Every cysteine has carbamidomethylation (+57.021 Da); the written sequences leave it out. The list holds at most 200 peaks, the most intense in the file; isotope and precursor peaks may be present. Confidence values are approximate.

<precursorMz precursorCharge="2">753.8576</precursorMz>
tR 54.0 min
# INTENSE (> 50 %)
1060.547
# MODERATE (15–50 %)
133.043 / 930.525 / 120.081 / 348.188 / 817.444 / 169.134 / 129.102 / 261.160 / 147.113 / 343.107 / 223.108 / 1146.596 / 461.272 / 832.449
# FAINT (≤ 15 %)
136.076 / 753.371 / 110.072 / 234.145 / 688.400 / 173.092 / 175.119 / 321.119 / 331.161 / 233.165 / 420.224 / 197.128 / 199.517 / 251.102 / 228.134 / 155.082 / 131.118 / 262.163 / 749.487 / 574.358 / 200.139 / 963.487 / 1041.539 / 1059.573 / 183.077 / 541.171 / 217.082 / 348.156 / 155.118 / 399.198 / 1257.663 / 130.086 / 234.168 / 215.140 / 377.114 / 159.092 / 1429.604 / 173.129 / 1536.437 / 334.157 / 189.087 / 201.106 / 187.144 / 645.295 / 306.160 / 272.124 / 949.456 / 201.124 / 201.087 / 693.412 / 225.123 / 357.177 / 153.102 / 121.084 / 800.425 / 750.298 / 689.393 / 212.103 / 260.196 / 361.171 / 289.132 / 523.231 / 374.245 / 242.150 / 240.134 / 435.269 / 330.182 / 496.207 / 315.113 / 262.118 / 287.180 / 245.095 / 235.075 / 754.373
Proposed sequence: EACSELENLINSK
Reliability: confident
PTMs: only the fixed ones
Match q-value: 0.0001
Protein match: GST N-terminal domain-containing protein (A0A5K4F3L7)
Protein positions: 138-150
Residues whose order the peaks leave open: E1-A2
Ion assignments: y1 = 147.11 | y2 = 234.15 | y3 = 348.19 | y4 = 461.27 | y5 = 574.36 | y6 = 688.40 | y7 = 817.44 | y8 = 930.53 | y9 = 1059.57 | y10 = 1146.60 | b2 = 201.09 | y1-18 = 129.10 | y1-17 = 130.09 | y3-18 = 330.18 | y3-17 = 331.16 | y7-17 = 800.43 | b2-18 = 183.08 | b3-18 = 343.11 | a2 = 173.09 | int LEN = 357.18 | int CSE = 377.11 | immonium C(cam) = 133.04

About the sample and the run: Taxon: Schistosoma mansoni. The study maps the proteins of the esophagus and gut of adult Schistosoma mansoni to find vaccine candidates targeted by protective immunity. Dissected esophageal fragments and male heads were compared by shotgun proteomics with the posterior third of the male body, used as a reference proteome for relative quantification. Sample details: material: esophageal fragment; time: adult, 45 days after mouse infection. The proteins were cleaved with trypsin.